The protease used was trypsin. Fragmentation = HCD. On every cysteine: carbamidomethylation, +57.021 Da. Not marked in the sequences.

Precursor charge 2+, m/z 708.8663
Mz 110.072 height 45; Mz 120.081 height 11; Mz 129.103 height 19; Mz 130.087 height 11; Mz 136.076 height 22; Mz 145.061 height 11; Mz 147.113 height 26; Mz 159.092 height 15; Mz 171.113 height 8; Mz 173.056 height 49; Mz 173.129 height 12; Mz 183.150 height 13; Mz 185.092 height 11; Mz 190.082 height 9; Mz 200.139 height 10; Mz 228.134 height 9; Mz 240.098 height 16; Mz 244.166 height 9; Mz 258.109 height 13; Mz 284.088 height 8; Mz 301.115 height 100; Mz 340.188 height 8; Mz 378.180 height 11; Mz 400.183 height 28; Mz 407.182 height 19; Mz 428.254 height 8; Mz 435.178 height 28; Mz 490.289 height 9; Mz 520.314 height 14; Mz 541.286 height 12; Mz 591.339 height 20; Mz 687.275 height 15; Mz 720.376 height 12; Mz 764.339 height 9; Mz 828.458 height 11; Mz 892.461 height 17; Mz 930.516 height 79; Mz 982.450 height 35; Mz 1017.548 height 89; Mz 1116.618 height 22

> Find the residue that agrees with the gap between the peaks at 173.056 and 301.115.
The gap comes to 128.059. The residue that fits is glutamine (Q), residue mass 128.059.

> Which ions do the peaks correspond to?
ion	m/z
y1-18	129.103
y1-17	130.087
a1	145.061
y1	147.113
b1	173.056
int(SP)	185.092
int(QV-28)	200.139
int(QV)	228.134
b2-17	284.088
b2	301.115
int(PLE)	340.188
b3	400.183
y4	490.289
y5	591.339
y6	720.376
y8	930.516
y9	1017.548
y10	1116.618

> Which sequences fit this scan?
(carb)-EQVSPLETTLEK
Estimated confidence: 0.99

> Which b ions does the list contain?
b1, b2 and b3.

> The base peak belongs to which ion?
m/z 301.115 corresponds to b2, i.e. the first 2 residues (EQ), charge 1+.

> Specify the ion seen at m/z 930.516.
That peak, m/z 930.516, is y8: the last 8 residues (PLETTLEK), charge 1+.